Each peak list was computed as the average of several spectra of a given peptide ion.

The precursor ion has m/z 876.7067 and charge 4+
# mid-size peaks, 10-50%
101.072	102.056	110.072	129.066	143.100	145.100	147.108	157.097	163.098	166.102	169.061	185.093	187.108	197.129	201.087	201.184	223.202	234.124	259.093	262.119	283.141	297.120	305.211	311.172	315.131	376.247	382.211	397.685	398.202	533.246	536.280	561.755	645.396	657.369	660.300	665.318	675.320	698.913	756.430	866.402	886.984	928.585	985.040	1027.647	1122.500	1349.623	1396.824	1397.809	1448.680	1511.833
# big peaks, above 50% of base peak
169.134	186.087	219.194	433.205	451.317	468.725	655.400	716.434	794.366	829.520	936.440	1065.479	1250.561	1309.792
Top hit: (itraq8)-AC(cam)EEAAEGQVVSPVNFN(deam)SPGQVVIAGHK(itraq8) (fairly confident, 90%); alternatively (itraq8)-AC(cam)EEAAEGQVVSPVN(deam)FNSPGQVVIAGHK(itraq8) (doubtful, 10%)
Same sequence; the site is what is uncertain.
Modified residues: an iTRAQ 8-plex tag on the N-terminus, carbamidomethylation on C2, deamidation on N17 and an iTRAQ 8-plex tag on K28; Elemental formula: C138[13C]14H243N41[15N]2O49S; Calculated monoisotopic mass: 3502.7976 Da; Intensity explained: 75%; Source protein: Malonyl CoA-acyl carrier protein transacylase (fabD, P0AAI9); Residues: 146-173; Organism: Escherichia coli
Fragment annotation, taking the likeliest candidate: {"immonium Q": 101.072, "immonium E": 102.056, "immonium H": 110.072, "int(AG)": 129.066, "int(SP-CO)": 157.097, "int(PV-CO)": 169.134, "int(SP)": 185.093, "int(GQ)": 186.087, "int(VS)": 187.108, "int(PV)": 197.129, "int(EA)": 201.087, "int(NF-CO)": 234.124, "int(EE)": 259.093, "int(NF)": 262.119, "int(PGQ)": 283.141, "int(EGQ-H2O)": 297.120, "cleaved tag": 305.211, "int(PVN)": 311.172, "int(EGQ)": 315.131, "b1": 376.247, "int(PGQV)": 382.211, "int(SPVN)": 398.202, "y1": 451.317, "b2": 536.280, "y3": 645.396, "y10++": 655.400, "int(PVNFN(deam)S)": 660.300, "b3": 665.318, "y11++": 698.913, "y4": 716.434, "y12++": 756.430, "b4": 794.366, "y5": 829.520, "y14++": 886.984, "y6": 928.585, "b6": 936.440, "y16++": 985.040, "y7": 1027.647, "b7": 1065.479, "b8": 1122.500, "b9": 1250.561, "y10": 1309.792, "b10": 1349.623, "y11": 1396.824, "y11 isotope": 1397.809, "b11": 1448.680, "y12": 1511.833}

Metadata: Source species: Escherichia coli. Fragmentation technique: HCD.